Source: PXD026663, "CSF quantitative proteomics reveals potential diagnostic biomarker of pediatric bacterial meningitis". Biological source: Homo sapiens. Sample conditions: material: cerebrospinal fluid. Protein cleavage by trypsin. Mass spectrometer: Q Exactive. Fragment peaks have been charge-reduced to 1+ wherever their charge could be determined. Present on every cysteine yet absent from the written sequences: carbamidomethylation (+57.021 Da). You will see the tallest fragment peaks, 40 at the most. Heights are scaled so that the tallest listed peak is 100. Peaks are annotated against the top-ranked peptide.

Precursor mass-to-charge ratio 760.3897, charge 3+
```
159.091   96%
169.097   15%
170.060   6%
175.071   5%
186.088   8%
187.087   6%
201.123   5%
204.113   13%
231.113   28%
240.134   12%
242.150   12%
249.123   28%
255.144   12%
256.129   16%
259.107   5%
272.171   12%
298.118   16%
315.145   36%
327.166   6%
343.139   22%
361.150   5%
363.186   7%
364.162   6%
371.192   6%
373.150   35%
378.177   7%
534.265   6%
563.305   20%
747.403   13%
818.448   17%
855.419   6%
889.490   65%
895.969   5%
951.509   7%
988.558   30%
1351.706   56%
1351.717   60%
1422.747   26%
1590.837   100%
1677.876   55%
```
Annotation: y2 +PR 272.171, y6 747.403, y7 +A 818.448, y8 +A 889.490, y9 +V 988.558, y12 +PEH 1351.706, y13 +A 1422.747, y15 +PA 1590.837, y16 +S 1677.876, y17++ +L 895.969, b2 +SS 175.071, b3 +W 361.150, y2-NH3 255.144, y18-NH3++ 951.509, b3-H2O 343.139, int. PA 169.097, int. LS 201.123, int. PAA 240.134, int. QL 242.150, int. SPA 256.129, int. WQ 315.145, int. SPAA 327.166, int. PEH 364.162, int. PEHVA 534.265, immonium W 159.091
Putative peptide: SSWQLSPAAPEHVAAALYQPR
Estimated confidence: high
Calculated mass: 2278.1495 Da; Precursor mass error: -1.0 ppm; Share of listed intensity explained: 72%; Backbone bonds with an ion: 12 of 20; Protein's organism: Homo sapiens; Residues the ladder does not order: P7-A8, P10-H12, A16-Q19, P20-R21